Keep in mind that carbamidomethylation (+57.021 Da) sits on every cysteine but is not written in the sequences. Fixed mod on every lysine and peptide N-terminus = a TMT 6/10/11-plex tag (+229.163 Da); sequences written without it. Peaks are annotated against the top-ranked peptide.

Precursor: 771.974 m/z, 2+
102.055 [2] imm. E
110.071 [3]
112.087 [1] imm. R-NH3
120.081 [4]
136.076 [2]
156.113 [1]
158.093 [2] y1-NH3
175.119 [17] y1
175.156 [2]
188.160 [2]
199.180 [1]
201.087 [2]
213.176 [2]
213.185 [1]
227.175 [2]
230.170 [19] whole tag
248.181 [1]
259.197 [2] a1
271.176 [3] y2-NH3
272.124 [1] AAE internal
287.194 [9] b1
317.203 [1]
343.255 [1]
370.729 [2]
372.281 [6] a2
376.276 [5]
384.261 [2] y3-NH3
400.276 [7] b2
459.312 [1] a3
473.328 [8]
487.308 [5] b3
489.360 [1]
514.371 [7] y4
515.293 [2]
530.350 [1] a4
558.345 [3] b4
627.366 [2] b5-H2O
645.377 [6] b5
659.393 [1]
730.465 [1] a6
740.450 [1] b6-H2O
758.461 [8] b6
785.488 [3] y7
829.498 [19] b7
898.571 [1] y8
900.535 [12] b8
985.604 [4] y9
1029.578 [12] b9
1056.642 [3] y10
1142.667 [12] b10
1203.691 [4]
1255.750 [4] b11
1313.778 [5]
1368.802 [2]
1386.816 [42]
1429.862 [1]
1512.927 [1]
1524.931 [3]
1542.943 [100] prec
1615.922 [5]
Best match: GLSASLAAELLLR, probability 99%
Chemical formula: C66[13C]4H124N17[15N]O20; Explained intensity: 72%; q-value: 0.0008; Taxon: Homo sapiens; Precursor neutral mass: 1541.933 Da; Order taken from the database: none

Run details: Sampled organism(s): Homo sapiens. Experimental condition: material: esophageal biopsy; multiplexed: Barrett's esophagus, paired adjacent normal and non-Barrett's control biopsies. Digest: trypsin. The instrument used was Q Exactive HF-X. The software merged each recognised isotope cluster into one peak at charge 1.